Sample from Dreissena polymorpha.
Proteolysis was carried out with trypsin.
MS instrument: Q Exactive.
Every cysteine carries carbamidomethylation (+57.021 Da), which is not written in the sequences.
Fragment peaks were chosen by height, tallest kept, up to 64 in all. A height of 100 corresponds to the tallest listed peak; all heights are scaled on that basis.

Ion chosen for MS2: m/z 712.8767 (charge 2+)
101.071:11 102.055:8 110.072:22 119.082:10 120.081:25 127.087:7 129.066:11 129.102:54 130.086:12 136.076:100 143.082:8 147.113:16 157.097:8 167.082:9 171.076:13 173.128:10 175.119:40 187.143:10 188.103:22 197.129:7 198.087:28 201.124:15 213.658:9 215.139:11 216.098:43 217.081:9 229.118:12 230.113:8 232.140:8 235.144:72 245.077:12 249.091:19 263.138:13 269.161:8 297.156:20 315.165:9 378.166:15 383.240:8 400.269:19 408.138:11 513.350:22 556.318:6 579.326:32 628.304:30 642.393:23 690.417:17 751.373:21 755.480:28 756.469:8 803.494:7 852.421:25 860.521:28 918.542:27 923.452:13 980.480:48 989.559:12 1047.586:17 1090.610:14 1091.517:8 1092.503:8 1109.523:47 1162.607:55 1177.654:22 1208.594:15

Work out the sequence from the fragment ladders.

The neutral mass calculated from the precursor m/z 712.8767 and charge 2+ is 1423.739 Da.

y fragments, read from the C-terminus, starting with one water and one proton (19.018):
y1 175.119: +156.101 = R
y3 400.269: +225.150 = maybe K + P; order not shown
y4 513.350: +113.081 = L/I
y5 642.393: +129.043 = E
y6 755.480: +113.087 = L/I
y7 918.542: +163.062 = Y
y8 1047.586: +129.044 = E
y9 1162.607: +115.021 = D
MH+ - last y ion: 262.14 = maybe V + Y; order not shown

b ladder from the N-terminus, baseline proton = 1.007:
b2 263.138: +262.131 = maybe V + Y; order not shown
b3 378.166: +115.028 = D

Sequence with mass gaps: (262.131 Da)DEYLEL(225.150 Da)R. L is written for L/I.

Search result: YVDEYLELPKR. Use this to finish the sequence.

YV weighs 262.132, for the gap of 262.131.
PK weighs 225.148, for the gap of 225.150.
The whole peptide comes to 1423.735 Da, against 1423.739 measured.

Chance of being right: 0.99
Fragment ions: immonium E (102.055) | immonium Y (136.076) | y1 (175.119) | a2 (235.144) | b2 (263.138) | b3 (378.166) | y3-NH3 (383.240) | y3 (400.269) | int(DEY) (408.138) | y4 (513.350) | y5 (642.393) | y6 (755.480) | y7 (918.542) | y8 (1047.586) | y9 (1162.607)